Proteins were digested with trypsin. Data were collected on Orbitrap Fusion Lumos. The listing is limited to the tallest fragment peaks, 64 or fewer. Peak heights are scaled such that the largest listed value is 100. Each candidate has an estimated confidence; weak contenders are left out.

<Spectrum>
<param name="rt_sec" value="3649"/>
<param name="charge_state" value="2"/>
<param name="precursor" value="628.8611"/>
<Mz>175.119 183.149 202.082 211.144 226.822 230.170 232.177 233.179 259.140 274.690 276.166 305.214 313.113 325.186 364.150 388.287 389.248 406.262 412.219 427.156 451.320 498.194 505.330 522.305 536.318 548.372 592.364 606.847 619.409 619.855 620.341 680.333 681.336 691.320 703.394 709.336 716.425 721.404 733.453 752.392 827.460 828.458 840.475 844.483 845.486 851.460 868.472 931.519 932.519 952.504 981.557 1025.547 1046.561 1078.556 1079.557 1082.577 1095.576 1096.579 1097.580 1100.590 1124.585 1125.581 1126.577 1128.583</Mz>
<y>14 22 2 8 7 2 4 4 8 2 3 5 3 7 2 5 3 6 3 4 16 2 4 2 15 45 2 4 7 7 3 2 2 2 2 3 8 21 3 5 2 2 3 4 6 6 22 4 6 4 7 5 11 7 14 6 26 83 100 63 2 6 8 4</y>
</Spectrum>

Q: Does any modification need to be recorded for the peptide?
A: Yes, modified as follows: a TMTpro tag on the N-terminus.

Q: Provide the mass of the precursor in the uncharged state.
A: 1255.708 Da, calculated as (m/z − 1.00728) × 2.

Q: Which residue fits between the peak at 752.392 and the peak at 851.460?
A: The observed gap, 99.068, agrees with the residue mass of valine (V), 99.068.

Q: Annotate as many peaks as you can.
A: 175.119 is y1, 276.166 is y2, 389.248 is y3, 536.318 is y4, 752.392 is y6, 851.460 is y7, 406.262 is b1, 505.330 is b2, 592.364 is b3, 721.404 is b4, 868.472 is b5, 981.557 is b6, 259.140 is y2-NH3, 703.394 is b4-H2O, 840.475 is a5, 619.855 is precursor-H2O²⁺, 305.214 is intact tag

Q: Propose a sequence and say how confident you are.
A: [+304.2071]-TVSEFITR
Reliability: almost certain, 99%

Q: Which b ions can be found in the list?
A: b1, b2, b3, b4, b5 and b6.

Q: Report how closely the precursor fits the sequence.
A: Expected m/z 628.8621; deviation -1.6 ppm.